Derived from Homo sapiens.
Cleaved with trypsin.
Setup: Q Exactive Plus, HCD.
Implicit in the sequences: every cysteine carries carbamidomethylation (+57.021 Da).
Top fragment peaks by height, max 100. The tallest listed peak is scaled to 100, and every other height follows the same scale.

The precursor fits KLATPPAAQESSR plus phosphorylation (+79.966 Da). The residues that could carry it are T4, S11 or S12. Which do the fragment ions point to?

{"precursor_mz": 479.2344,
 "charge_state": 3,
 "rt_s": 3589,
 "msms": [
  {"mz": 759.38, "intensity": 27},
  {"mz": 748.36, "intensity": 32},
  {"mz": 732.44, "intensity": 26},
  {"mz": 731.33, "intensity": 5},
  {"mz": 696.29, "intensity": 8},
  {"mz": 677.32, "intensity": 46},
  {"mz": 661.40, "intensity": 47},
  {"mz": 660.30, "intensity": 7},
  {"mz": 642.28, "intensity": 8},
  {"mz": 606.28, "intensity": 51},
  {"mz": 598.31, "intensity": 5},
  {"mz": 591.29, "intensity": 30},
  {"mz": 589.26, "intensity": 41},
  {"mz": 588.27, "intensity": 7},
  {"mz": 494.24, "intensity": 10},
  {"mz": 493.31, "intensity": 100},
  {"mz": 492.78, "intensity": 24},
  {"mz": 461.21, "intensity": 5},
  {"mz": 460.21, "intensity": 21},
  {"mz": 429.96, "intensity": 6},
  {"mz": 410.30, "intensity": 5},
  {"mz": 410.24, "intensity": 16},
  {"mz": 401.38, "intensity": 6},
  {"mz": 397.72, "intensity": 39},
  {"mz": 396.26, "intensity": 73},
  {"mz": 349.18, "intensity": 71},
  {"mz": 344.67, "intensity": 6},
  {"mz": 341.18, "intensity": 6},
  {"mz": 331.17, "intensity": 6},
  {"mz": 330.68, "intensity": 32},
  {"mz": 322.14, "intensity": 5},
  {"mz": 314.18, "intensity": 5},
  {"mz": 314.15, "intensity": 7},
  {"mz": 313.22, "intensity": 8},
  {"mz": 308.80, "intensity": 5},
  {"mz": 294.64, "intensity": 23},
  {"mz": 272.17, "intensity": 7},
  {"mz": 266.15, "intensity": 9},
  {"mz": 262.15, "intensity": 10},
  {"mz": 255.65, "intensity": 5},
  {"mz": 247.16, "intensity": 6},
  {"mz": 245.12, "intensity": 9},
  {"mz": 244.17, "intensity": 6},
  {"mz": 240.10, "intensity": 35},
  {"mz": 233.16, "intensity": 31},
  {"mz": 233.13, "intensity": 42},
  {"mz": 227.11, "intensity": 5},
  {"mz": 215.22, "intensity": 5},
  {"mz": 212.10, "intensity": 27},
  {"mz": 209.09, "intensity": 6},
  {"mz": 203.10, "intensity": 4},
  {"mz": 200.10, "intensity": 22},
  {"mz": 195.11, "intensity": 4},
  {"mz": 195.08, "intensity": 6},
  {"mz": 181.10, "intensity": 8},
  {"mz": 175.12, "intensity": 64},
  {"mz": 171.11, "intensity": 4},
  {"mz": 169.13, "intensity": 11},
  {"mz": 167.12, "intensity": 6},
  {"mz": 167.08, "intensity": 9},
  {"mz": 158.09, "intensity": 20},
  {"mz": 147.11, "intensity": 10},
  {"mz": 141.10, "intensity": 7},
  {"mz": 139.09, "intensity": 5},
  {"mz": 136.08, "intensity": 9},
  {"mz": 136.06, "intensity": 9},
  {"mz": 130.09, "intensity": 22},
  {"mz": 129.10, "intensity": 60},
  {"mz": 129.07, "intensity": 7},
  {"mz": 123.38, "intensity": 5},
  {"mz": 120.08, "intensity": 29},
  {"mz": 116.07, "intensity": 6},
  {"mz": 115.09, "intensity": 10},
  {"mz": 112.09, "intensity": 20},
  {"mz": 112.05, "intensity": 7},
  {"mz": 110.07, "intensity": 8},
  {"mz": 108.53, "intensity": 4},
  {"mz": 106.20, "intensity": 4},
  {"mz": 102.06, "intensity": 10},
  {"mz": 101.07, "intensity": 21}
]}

When tested against y3 at 349.18, y5 at 606.28 and y6 at 677.32, the placement at T4 holds and the placement at S11 does not. Localization to T4 is in line with y3 at 349.18, y5 at 606.28 and y6 at 677.32; localization to S12 is not. The site of modification is T4; the peptide is KLAT[Phospho]PPAAQESSR.

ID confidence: 99%
Matched peaks:
imm. Q: 101.07
imm. E: 102.06
imm. R-NH3: 112.09
y1-NH3: 158.09
internal PP-CO: 167.12
y1: 175.12
internal PP: 195.11
internal AQ: 200.10
y2-NH3: 245.12
b5-H3PO4(2+): 247.16
y2: 262.15
internal PPA: 266.15
y5-H2O(2+): 294.64
b3: 313.22
y3-H2O: 331.17
b6(2+): 344.67
y3: 349.18
b4-H3PO4: 396.26
y4-H2O: 460.21
y4-NH3: 461.21
b5-H3PO4: 493.31
b4: 494.24
y5-H2O: 588.27
y5-NH3: 589.26
b5: 591.29
y5: 606.28
y6-NH3: 660.30
b7-H3PO4: 661.40
y6: 677.32
y7-NH3: 731.33
b8-H3PO4: 732.44
y7: 748.36
b7: 759.38